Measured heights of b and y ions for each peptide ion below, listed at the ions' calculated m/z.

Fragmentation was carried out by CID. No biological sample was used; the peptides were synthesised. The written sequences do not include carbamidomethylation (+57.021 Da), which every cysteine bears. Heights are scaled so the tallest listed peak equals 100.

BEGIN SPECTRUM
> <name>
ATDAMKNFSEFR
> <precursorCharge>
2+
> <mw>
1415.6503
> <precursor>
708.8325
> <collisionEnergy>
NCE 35
{799.373, 100} <y6+>
{927.468, 66} <y7+>
{565.277, 44} <y9++>
{322.187, 40} <y2+>
{622.790, 37} <y10++>
{685.330, 32} <y5+>
{1058.509, 28} <y8+>
{1095.478, 21} <b10+>
{538.262, 18} <y4+>
{359.156, 14} <b4+>
{490.197, 12} <b5+>
{673.314, 12} <y11++>
{288.119, 10} <b3+>
{464.238, 9} <y7++>
{1129.546, 7} <y9+>
{879.403, 7} <b8+>
{1244.573, 6} <y10+>
{529.758, 6} <y8++>
{732.334, 6} <b7+>
{451.230, 5} <y3+>
{618.292, 4} <b6+>
{1242.546, 4} <b11+>
{966.435, 2} <b9+>
{548.242, 1} <b10++>
{483.721, 1} <b9++>
{400.190, 1} <y6++>
{440.205, 1} <b8++>
{1345.620, 1} <y11+>
{366.671, 1} <b7++>
END SPECTRUM

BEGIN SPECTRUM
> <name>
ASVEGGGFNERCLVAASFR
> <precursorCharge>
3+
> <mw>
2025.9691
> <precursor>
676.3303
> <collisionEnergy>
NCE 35
{820.902, 100} <y15++>
{885.423, 78} <y16++>
{551.294, 31} <y5+>
{792.391, 25} <y14++>
{650.362, 18} <y6+>
{934.957, 16} <y17++>
{661.835, 12} <y11++>
{774.367, 11} <b15++>
{738.849, 11} <b14++>
{480.257, 10} <y4+>
{552.757, 9} <b11++>
{763.446, 9} <y7+>
{763.880, 9} <y13++>
{387.187, 7} <b4+>
{735.370, 6} <y12++>
{409.219, 5} <y3+>
{809.886, 5} <b16++>
{540.293, 5} <y9++>
{604.814, 4} <y10++>
{632.772, 3} <b12++>
{948.406, 2} <b10+>
{853.402, 2} <b17++>
{923.477, 2} <y8+>
{444.209, 2} <b5+>
{558.252, 2} <b7+>
{258.145, 2} <b3+>
{819.363, 2} <b9+>
{501.230, 1} <b6+>
{322.187, 1} <y2+>
{325.685, 1} <y6++>
{705.320, 1} <b8+>
{382.227, 1} <y7++>
{462.242, 1} <y8++>
{276.150, 1} <y5++>
{1079.578, 1} <y9+>
{1264.537, 1} <b12+>
{1208.620, 1} <y10+>
END SPECTRUM

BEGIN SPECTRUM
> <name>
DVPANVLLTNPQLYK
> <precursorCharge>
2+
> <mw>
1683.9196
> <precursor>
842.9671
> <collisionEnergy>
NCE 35
{735.919, 100} <y13++>
{1089.630, 27} <y9+>
{863.462, 25} <y7+>
{762.414, 23} <y6+>
{976.546, 18} <y8+>
{648.372, 15} <y5+>
{923.520, 13} <b9+>
{822.472, 11} <b8+>
{596.304, 9} <b6+>
{709.388, 7} <b7+>
{1037.563, 6} <b10+>
{1375.758, 5} <b13+>
{1188.699, 3} <y10+>
{1538.821, 3} <b14+>
{1262.674, 2} <b12+>
{310.176, 2} <y2+>
{1302.742, 2} <y11+>
{423.260, 2} <y3+>
{1470.832, 2} <y13+>
{497.235, 1} <b5+>
{785.454, 1} <y14++>
{551.319, 1} <y4+>
{383.193, 1} <b4+>
{1373.779, 1} <y12+>
{1134.615, 1} <b11+>
{312.155, 1} <b3+>
{594.853, 1} <y10++>
{545.319, 1} <y9++>
{687.393, 1} <y12++>
{432.235, 1} <y7++>
END SPECTRUM

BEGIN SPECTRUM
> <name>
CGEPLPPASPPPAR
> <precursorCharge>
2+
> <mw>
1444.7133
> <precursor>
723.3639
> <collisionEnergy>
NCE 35
{889.489, 100} <y9+>
{557.239, 52} <b5+>
{537.314, 43} <y5+>
{909.413, 38} <b9+>
{1099.626, 36} <y11+>
{445.248, 21} <y9++>
{347.102, 19} <b3+>
{550.317, 15} <y11++>
{624.346, 11} <y6+>
{822.381, 10} <b8+>
{792.436, 5} <y8+>
{614.838, 3} <y12++>
{654.292, 3} <b6+>
{440.262, 2} <y4+>
{695.383, 2} <y7+>
{1006.466, 2} <b10+>
{218.059, 2} <b2+>
{1271.609, 2} <b13+>
{1002.573, 2} <y10+>
{444.155, 1} <b4+>
{343.209, 1} <y3+>
{348.195, 1} <y7++>
{1103.519, 1} <b11+>
{1228.668, 1} <y12+>
{751.344, 1} <b7+>
{396.722, 1} <y8++>
{501.790, 1} <y10++>
{643.349, 1} <y13++>
{1200.572, 1} <b12+>
{1285.690, 1} <y13+>
{246.156, 1} <y2+>
END SPECTRUM

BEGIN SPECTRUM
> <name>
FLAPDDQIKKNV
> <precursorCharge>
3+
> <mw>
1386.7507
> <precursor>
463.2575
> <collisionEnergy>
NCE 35
{564.306, 100} <y10++>
{528.788, 19} <y9++>
{261.160, 14} <b2+>
{332.197, 4} <b3+>
{620.848, 4} <y11++>
{422.748, 2} <y7++>
{365.235, 1} <y6++>
{480.261, 1} <y8++>
{514.774, 1} <b9++>
{544.277, 1} <b5+>
{232.129, 1} <y2+>
{360.224, 1} <y3+>
{729.462, 1} <y6+>
{844.489, 1} <y7+>
{659.304, 1} <b6+>
{429.250, 1} <b4+>
{488.319, 1} <y4+>
{578.822, 1} <b10++>
{635.843, 1} <b11++>
{601.403, 1} <y5+>
{787.362, 1} <b7+>
{301.205, 1} <y5++>
{959.516, 1} <y8+>
{1056.568, 1} <y9+>
{900.446, 1} <b8+>
END SPECTRUM

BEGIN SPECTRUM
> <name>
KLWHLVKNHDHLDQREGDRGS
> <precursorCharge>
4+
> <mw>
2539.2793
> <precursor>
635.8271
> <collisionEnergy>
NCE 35
{818.939, 100} <b13++>
{452.715, 90} <y8++>
{453.290, 38} <b7++>
{761.343, 15} <y13++>
{761.425, 15} <b12++>
{804.735, 8} <y20+++>
{767.041, 7} <y19+++>
{659.328, 6} <y17+++>
{704.883, 6} <b11++>
{705.014, 6} <y18+++>
{692.814, 6} <y12++>
{621.633, 5} <y16+++>
{545.912, 5} <y14+++>
{546.295, 5} <b13+++>
{588.610, 4} <y15+++>
{578.841, 4} <b9++>
{319.172, 4} <y3+>
{620.263, 4} <y6+>
{777.477, 3} <b6+>
{565.325, 3} <b4+>
{988.488, 3} <y17++>
{510.229, 3} <y9++>
{510.311, 3} <b8++>
{818.365, 3} <y14++>
{882.412, 3} <y15++>
{741.379, 3} <b18+++>
{566.771, 3} <y10++>
{931.946, 2} <y16++>
{678.409, 2} <b5+>
{905.572, 2} <b7+>
{491.221, 2} <y5+>
{793.412, 2} <b19+++>
{904.423, 2} <y8+>
{588.981, 2} <b14+++>
{242.186, 1} <b2+>
{423.869, 1} <y11+++>
{684.029, 1} <b16+++>
{428.266, 1} <b3+>
{434.199, 1} <y4+>
{389.242, 1} <b6++>
{1019.450, 1} <y9+>
{1019.615, 1} <b8+>
{462.212, 1} <y12+++>
{1271.701, 1} <b10+>
{470.258, 1} <b11+++>
{259.831, 1} <b6+++>
{1057.018, 1} <y18++>
{703.036, 1} <b17+++>
{776.365, 1} <y7+>
{339.708, 1} <b5++>
{226.808, 1} <b5+++>
{386.229, 1} <b9+++>
{961.019, 1} <b15++>
{1156.674, 1} <b9+>
{340.488, 1} <y9+++>
{340.543, 1} <b8+++>
{378.183, 1} <y10+++>
{641.015, 1} <b15+++>
{302.146, 1} <y8+++>
{1269.593, 1} <y11+>
{1025.540, 1} <b16++>
{246.114, 1} <y5++>
{283.166, 1} <b4++>
{1132.534, 1} <y10+>
{635.300, 1} <y11++>
{189.113, 1} <b4+++>
{1206.599, 1} <y20++>
END SPECTRUM

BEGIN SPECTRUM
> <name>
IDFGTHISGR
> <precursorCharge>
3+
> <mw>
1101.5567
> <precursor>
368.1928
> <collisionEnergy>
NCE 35
{437.730, 100} <y8++>
{495.244, 60} <y9++>
{229.118, 17} <b2+>
{285.161, 3} <y5++>
{319.172, 2} <y3+>
{335.685, 2} <y6++>
{336.161, 2} <b6++>
{432.257, 2} <y4+>
{569.315, 1} <y5+>
{376.187, 1} <b3+>
{433.208, 1} <b4+>
{671.315, 1} <b6+>
{392.703, 1} <b7++>
{232.140, 1} <y2+>
{216.632, 1} <y4++>
{727.385, 1} <y7+>
{534.256, 1} <b5+>
{175.119, 1} <y1+>
{464.730, 1} <b9++>
{670.363, 1} <y6+>
{436.219, 1} <b8++>
{160.090, 1} <y3++>
{784.399, 1} <b7+>
{364.196, 1} <y7++>
END SPECTRUM

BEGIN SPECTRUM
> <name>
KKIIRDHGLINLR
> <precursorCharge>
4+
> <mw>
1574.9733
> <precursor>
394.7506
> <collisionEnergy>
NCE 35
{531.333, 100} <b9++>
{402.246, 84} <y3+>
{515.330, 68} <y4+>
{483.365, 55} <b4+>
{474.791, 50} <b8++>
{377.750, 32} <b6++>
{354.557, 28} <b9+++>
{288.203, 15} <y2+>
{258.169, 12} <y4++>
{440.602, 9} <y11+++>
{430.266, 9} <b11+++>
{175.119, 8} <y1+>
{587.875, 5} <b10++>
{343.221, 4} <y6++>
{129.102, 4} <b2++>
{411.751, 3} <y7++>
{628.414, 3} <y5+>
{314.711, 3} <y5++>
{660.399, 2} <y11++>
{685.436, 2} <y6+>
{603.857, 2} <y10++>
{201.627, 2} <y3++>
{644.896, 2} <b11++>
{297.856, 1} <b7+++>
{469.264, 1} <y8++>
{370.281, 1} <b3+>
{365.212, 1} <y9+++>
{316.863, 1} <b8+++>
{547.315, 1} <y9++>
{313.179, 1} <y8+++>
{144.605, 1} <y2++>
{242.186, 1} <b4++>
{822.494, 1} <y7+>
{639.466, 1} <b5+>
{252.169, 1} <b6+++>
{754.493, 1} <b6+>
{701.438, 1} <b12++>
{213.827, 1} <b5+++>
{124.099, 1} <b3+++>
{937.521, 1} <y8+>
{948.574, 1} <b8+>
{891.552, 1} <b7+>
{724.446, 1} <y12++>
END SPECTRUM

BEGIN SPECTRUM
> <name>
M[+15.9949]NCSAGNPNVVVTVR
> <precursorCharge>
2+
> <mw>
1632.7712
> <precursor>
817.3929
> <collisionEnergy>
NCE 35
{883.536, 100} <y8+>
{573.372, 43} <y5+>
{1054.600, 37} <y10+>
{751.250, 33} <b7+>
{474.303, 29} <y4+>
{375.235, 25} <y3+>
{1061.414, 19} <b10+>
{1259.551, 18} <b12+>
{1212.670, 16} <y12+>
{997.579, 14} <y9+>
{1160.482, 13} <b11+>
{1125.637, 13} <y11+>
{786.483, 11} <y7+>
{422.116, 8} <b3+>
{580.185, 7} <b5+>
{563.322, 5} <y11++>
{1372.700, 5} <y13+>
{637.207, 5} <b6+>
{686.854, 5} <y13++>
{1459.667, 4} <b14+>
{672.440, 4} <y6+>
{274.187, 3} <y2+>
{262.086, 2} <b2+>
{1360.598, 2} <b13+>
{509.148, 2} <b4+>
{962.345, 2} <b9+>
{499.293, 1} <y9++>
{848.303, 1} <b8+>
{442.272, 1} <y8++>
{393.745, 1} <y7++>
{1486.743, 1} <y14+>
END SPECTRUM

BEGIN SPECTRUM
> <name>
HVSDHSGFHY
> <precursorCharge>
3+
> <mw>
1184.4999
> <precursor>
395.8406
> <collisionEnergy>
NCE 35
{502.720, 100} <b9++>
{288.630, 42} <b5++>
{182.081, 39} <y1+>
{610.262, 31} <y5+>
{439.194, 29} <b4+>
{475.194, 22} <y8++>
{466.208, 19} <y3+>
{237.135, 18} <b2+>
{524.728, 18} <y9++>
{374.164, 16} <y6++>
{523.230, 15} <y4+>
{332.146, 14} <b6++>
{434.191, 13} <b8++>
{319.140, 5} <y2+>
{305.635, 4} <y5++>
{360.657, 4} <b7++>
{867.374, 3} <b8+>
{119.071, 3} <b2++>
{324.167, 2} <b3+>
{576.253, 2} <b5+>
{431.678, 2} <y7++>
{720.306, 1} <b7+>
{220.100, 1} <b4++>
{747.321, 1} <y6+>
{262.119, 1} <y4++>
{862.348, 1} <y7+>
{663.284, 1} <b6+>
{160.074, 1} <y2++>
{949.380, 1} <y8+>
END SPECTRUM

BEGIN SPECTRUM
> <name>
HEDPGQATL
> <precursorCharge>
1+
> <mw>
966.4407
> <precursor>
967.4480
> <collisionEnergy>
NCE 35
{586.320, 100} <y6+>
{735.306, 37} <b7+>
{701.346, 30} <y7+>
{836.353, 26} <b8+>
{664.269, 18} <b6+>
{382.136, 6} <b3+>
{536.210, 2} <b5+>
{830.389, 2} <y8+>
{489.267, 1} <y5+>
{479.188, 1} <b4+>
{432.245, 1} <y4+>
{304.187, 1} <y3+>
END SPECTRUM

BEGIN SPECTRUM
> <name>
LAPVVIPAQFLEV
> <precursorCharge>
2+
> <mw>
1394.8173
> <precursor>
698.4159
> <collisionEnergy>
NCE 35
{593.402, 100} <b6+>
{803.430, 54} <y7+>
{480.318, 17} <b5+>
{916.514, 10} <y8+>
{381.250, 3} <b4+>
{1149.703, 2} <b11+>
{1015.582, 2} <y9+>
{507.281, 2} <y4+>
{761.492, 1} <b8+>
{889.551, 1} <b9+>
{247.129, 1} <y2+>
{690.455, 1} <b7+>
{1036.619, 1} <b10+>
{635.340, 1} <y5+>
{1278.746, 1} <b12+>
{360.213, 1} <y3+>
{706.377, 1} <y6+>
{282.181, 1} <b3+>
{1211.703, 1} <y11+>
{1282.741, 1} <y12+>
{1114.651, 1} <y10+>
END SPECTRUM

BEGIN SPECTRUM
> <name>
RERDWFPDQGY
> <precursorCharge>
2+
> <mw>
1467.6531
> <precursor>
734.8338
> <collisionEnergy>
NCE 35
{551.757, 100} <b8++>
{579.241, 18} <y5+>
{726.309, 15} <y6+>
{557.279, 13} <b4+>
{912.389, 7} <y7+>
{644.297, 4} <b10++>
{286.151, 4} <b2+>
{1102.506, 3} <b8+>
{615.786, 3} <b9++>
{367.161, 3} <y3+>
{890.427, 2} <b6+>
{442.252, 2} <b3+>
{445.717, 2} <b6++>
{494.243, 2} <b7++>
{1183.517, 2} <y9+>
{482.188, 1} <y4+>
{1312.559, 1} <y10+>
{372.183, 1} <b5++>
{743.358, 1} <b5+>
{987.480, 1} <b7+>
{1027.416, 1} <y8+>
{239.103, 1} <y2+>
{1287.587, 1} <b10+>
{1230.565, 1} <b9+>
END SPECTRUM